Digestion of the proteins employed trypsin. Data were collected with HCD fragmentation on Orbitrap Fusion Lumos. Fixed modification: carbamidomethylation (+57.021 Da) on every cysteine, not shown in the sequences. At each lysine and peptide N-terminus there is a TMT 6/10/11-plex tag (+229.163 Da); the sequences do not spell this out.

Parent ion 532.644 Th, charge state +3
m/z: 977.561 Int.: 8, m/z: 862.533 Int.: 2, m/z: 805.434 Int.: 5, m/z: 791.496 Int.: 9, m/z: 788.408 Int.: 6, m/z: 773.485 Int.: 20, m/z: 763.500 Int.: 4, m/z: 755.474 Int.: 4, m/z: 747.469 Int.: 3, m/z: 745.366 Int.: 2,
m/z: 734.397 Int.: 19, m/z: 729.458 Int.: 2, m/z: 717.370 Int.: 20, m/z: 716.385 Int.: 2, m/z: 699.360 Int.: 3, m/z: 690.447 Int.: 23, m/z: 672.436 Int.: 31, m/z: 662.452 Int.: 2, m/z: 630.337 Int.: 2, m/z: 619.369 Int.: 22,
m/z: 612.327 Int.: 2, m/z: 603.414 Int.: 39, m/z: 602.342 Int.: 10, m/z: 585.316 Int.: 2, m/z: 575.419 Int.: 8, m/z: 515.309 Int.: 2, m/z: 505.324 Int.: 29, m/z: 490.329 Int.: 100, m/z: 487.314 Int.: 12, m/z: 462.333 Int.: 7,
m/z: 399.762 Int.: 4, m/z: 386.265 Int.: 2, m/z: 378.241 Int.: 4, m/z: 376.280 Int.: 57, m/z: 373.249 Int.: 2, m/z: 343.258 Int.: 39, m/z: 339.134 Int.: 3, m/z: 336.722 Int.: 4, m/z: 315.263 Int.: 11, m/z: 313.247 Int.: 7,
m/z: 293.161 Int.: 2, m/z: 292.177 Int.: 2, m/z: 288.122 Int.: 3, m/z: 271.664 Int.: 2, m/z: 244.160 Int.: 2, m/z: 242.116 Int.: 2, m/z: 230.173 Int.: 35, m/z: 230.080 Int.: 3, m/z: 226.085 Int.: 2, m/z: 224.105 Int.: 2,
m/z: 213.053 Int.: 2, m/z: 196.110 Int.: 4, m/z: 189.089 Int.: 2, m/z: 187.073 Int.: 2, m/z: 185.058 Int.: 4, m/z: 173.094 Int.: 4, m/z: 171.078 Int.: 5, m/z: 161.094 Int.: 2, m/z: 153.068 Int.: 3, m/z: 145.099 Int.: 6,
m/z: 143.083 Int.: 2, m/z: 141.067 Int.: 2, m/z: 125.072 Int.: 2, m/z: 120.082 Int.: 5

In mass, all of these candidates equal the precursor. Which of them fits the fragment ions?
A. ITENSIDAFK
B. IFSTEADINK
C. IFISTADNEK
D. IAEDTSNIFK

Option C: IFISTADNEK.

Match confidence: confident
Marked peaks: imm(F) = 120.082, int TA-28 = 145.099, int ST-28 = 161.094, int ST-18 = 171.078, int TA = 173.094, int AD = 187.073, int ST = 189.089, int DN = 230.080, intact tag = 230.173, y2-18(2+) = 244.160, int TAD = 288.122, a1 = 315.263, b1 = 343.258, y1 = 376.280, a2 = 462.333, y2-18 = 487.314, b2 = 490.329, y2 = 505.324, a3 = 575.419, y3-17 = 602.342, b3 = 603.414, y3 = 619.369, a4 = 662.452, b4-18 = 672.436, b4 = 690.447, y4-18 = 716.385, y4-17 = 717.370, y4 = 734.397, a5 = 763.500, b5-18 = 773.485, y5-17 = 788.408, b5 = 791.496, y5 = 805.434, b6 = 862.533, b7 = 977.561